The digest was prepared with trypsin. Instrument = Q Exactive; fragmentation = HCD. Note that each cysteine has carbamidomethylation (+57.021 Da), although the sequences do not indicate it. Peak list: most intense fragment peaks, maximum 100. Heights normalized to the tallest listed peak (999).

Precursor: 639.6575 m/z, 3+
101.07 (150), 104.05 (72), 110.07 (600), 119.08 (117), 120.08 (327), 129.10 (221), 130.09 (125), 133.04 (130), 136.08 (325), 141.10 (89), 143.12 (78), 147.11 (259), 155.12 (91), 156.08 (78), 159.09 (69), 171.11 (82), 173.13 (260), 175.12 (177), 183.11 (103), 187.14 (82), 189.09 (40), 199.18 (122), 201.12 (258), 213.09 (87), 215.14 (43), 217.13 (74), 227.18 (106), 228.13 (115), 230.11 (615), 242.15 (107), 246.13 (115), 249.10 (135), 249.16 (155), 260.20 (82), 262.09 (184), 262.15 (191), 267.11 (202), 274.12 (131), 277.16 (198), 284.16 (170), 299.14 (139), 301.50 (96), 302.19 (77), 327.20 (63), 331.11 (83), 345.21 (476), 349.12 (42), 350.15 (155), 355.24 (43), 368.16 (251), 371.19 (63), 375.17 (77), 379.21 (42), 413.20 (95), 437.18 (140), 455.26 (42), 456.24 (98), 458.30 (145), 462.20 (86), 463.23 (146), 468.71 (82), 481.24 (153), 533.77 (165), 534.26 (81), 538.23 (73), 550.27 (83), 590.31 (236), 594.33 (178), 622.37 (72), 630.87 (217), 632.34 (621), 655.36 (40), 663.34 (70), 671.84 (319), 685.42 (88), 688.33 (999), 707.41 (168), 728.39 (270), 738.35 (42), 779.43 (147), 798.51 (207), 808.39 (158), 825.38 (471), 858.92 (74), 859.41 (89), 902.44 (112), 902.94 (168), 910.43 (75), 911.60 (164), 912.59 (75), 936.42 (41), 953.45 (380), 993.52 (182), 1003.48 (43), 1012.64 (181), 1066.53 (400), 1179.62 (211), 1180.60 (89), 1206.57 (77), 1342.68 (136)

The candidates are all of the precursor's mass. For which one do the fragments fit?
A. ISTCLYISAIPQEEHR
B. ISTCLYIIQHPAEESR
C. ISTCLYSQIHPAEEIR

Candidate B: ISTCLYIIQHPAEESR. Matched b and y ion counts: 14 for A, 18 for B and 15 for C.

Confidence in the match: almost certain, 99%
Ion assignments: 175.12 = y(1), 262.15 = y(2), 688.33 = y(6), 825.38 = y(7), 413.20 = y(7)++, 953.45 = y(8), 1066.53 = y(9), 533.77 = y(9)++, 1179.62 = y(10), 590.31 = y(10)++, 1342.68 = y(11), 671.84 = y(11)++, 728.39 = y(12)++, 858.92 = y(14)++, 902.44 = y(15)++, 201.12 = b(2), 462.20 = b(4), 738.35 = b(6), 936.42 = y(8)-NH3, 468.71 = y(8)-NH3++, 183.11 = b(2)-H2O, 284.16 = b(3)-H2O, 173.13 = a(2), 331.11 = internal-STC-H2O, 349.12 = internal-STC, 355.24 = internal-IIQ, 375.17 = internal-TCL, 379.21 = internal-IQH, 538.23 = internal-TCLY, 550.27 = internal-CLYI, 101.07 = imm. Q, 110.07 = imm. H, 133.04 = imm. C(cam), 136.08 = imm. Y, 902.94 = y(15)++ isotope